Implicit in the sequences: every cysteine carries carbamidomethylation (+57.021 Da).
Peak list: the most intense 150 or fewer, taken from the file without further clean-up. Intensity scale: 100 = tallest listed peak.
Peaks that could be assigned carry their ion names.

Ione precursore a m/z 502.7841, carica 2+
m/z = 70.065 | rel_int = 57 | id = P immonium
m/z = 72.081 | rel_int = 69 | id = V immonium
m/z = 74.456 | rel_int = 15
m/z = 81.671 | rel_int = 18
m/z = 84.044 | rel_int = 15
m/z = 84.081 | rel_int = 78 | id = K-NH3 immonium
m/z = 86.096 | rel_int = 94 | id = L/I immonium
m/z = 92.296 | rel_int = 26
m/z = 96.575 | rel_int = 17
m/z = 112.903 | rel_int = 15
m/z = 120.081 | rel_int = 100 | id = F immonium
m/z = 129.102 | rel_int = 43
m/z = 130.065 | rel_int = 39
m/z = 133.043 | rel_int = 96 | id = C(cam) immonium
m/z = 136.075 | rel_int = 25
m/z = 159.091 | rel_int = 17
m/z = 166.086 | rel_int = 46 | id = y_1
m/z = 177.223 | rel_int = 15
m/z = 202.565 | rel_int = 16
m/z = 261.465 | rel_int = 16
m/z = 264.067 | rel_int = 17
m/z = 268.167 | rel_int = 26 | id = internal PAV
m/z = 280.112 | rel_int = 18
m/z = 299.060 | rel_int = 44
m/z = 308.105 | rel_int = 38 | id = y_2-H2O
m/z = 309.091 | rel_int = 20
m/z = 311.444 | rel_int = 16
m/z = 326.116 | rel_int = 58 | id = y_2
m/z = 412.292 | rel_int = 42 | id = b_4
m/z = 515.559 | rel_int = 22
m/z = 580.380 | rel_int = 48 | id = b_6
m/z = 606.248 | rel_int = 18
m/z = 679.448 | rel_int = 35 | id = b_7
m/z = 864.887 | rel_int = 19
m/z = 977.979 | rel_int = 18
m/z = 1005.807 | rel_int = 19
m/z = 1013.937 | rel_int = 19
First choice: KAVLPAVCF
Match probability: 99%
Modified residues: only the fixed ones
Monoisotopic mass: 1003.5525 Da
Mass error: +1.2 ppm
Cleavages seen: 4 of 8
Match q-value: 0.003
From protein: Serine (or cysteine) peptidase inhibitor, clade A, member 3K (Serpina3k, A0A0R4J0I1)
Location: 384-392
Species: Mus musculus
Observed mass: 1003.554 Da
Order not fixed by the main ion series: K1-L4, P5-A6

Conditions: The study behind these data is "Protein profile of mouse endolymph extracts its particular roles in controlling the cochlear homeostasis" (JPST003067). This one is from Mus musculus. Recorded for this sample: strain: C57BL/6J. Peptides were produced with trypsin as the protease. Instrument = Q Exactive.